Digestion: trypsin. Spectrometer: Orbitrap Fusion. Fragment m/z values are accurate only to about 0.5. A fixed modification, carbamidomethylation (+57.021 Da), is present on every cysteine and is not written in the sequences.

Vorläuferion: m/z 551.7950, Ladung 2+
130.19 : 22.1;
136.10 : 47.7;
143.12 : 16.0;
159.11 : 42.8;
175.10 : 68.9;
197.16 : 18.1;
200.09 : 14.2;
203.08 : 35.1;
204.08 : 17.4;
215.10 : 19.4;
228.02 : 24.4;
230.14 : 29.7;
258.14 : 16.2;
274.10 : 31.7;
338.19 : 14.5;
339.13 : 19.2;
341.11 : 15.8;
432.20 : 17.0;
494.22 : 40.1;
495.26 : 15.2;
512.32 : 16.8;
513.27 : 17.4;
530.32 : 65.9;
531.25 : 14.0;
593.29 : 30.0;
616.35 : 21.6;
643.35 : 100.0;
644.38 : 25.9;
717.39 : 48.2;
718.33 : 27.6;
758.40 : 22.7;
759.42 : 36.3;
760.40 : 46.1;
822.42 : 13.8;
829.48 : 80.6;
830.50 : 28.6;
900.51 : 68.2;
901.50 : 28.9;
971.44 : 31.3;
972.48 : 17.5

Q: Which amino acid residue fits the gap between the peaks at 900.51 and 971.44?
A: gap=70.93; residue=alanine (A); residue mass=71.04

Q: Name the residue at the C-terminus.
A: Arginine, R.

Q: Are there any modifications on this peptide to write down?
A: Nope.

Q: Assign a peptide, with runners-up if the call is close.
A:
1. MAAWLQQVR [0.99]

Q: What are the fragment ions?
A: 159.11 immonium W, 175.10 y_1 or a_2, 203.08 b_2, 274.10 b_3 or y_2, 432.20 a_4, 512.32 y_4-H2O, 513.27 y_4-NH3, 530.32 y_4, 531.25 y_4 M+1, 643.35 y_5, 644.38 y_5 M+1, 829.48 y_6, 830.50 y_6 M+1, 900.51 y_7, 901.50 y_7 M+1, 971.44 y_8, 972.48 y_8 M+1

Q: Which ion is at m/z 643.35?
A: The signal at m/z 643.35 is annotated y_5: the last 5 residues (LQQVR), charge 1+.